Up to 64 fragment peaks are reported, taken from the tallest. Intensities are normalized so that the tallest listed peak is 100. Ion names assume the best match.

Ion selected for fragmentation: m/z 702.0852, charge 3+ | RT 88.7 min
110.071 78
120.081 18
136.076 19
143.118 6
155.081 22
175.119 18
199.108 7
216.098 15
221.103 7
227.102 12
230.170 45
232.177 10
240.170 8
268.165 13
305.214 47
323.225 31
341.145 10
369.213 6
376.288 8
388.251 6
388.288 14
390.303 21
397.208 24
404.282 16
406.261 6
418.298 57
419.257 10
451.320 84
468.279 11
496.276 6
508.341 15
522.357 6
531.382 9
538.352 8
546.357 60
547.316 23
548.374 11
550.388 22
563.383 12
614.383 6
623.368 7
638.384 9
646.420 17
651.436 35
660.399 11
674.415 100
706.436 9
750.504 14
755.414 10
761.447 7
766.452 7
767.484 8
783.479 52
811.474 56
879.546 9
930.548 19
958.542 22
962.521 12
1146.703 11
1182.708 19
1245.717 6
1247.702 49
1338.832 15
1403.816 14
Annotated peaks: 451.320 = y1 +K(+304.21); 550.388 = y2 +V; 651.436 = y3 +T; 750.504 = y4 +V; 879.546 = y5 +E; 1146.703 = y8 +PGI; 418.298 = b1 +(+304.21)-L; 546.357 = b2 +Q; 674.415 = b3 +Q; 811.474 = b4 +H; 958.542 = b5 +F; 638.384 = y9-H2O^2+; 390.303 = a1; 646.420 = a3; 783.479 = a4; 930.548 = a5; 155.081 = internal PG; 268.165 = internal PGI; 397.208 = internal PGIE; 496.276 = internal PGIEV; 110.071 = H immonium; 120.081 = F immonium; 305.214 = tag ion
Top hit: (+304.21)-LQQHFPGIEVTVK(+304.21)
Match probability: 99%
Modifications: a TMTpro tag on the N-terminus and a TMTpro tag on K13
Chemical formula: C85[13C]14H160N20[15N]4O25
Mass error: +0.0 ppm
Share of listed intensity explained: 60%
Precursor neutral mass: 2103.234 Da

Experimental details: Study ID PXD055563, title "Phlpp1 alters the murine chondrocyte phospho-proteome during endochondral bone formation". The sample comes from Mus musculus. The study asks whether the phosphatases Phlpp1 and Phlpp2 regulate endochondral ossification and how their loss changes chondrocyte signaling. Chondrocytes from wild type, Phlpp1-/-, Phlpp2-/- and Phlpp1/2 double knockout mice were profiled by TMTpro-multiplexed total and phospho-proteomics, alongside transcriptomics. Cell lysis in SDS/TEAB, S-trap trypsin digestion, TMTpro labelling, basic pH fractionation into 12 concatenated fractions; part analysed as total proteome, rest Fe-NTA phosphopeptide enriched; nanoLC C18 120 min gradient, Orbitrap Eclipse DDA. Experimental condition: material: chondrocytes; extract: total protein (unenriched); fraction: 01. The proteins were cleaved with trypsin.